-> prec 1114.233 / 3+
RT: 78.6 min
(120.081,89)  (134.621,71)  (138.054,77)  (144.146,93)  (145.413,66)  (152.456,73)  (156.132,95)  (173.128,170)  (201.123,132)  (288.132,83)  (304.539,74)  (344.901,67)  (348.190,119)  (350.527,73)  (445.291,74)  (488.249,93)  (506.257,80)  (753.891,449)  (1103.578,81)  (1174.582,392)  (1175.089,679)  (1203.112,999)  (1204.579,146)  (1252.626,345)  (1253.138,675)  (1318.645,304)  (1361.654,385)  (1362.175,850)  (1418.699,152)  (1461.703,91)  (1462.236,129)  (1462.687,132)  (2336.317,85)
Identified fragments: 753.891 = y12^2+, 1174.582 = y20^2+, 1203.112 = y21^2+ +G, 1252.626 = y22^2+ +V, 1361.654 = y24^2+ +SM, 1461.703 = y26^2+ +SI, 201.123 = b2 +TV, 348.190 = b3 +F, 506.257 = b5 +AS, 1103.578 = y9-17, 488.249 = b5-18, 1418.699 = b26-18^2+, 173.128 = a2, 120.081 = immonium F, 1175.089 = y20^2+ isotope, 1253.138 = y22^2+ isotope
Assignment: TVFASISMVGPSMNLALDWISRNLYSTNPR - probable
Modifications: none
Chemical formula: C148H234N40O44S2
Theoretical neutral mass: 3339.6744 Da
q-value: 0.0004
Protein: Low-density lipoprotein receptor-related protein 2 (LRP2, P98164)
Residues: 1812-1841
Organism: Homo sapiens
Neutral mass: 3339.677 Da

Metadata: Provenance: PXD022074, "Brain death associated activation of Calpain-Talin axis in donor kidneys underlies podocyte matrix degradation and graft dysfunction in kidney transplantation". The material is from Homo sapiens. The sample: run type: fraction series; material: kidney cortex biopsy, pooled; fraction: gel slice 01. The protease used was trypsin. The mass spectrometer used for acquisition was Q Exactive HF.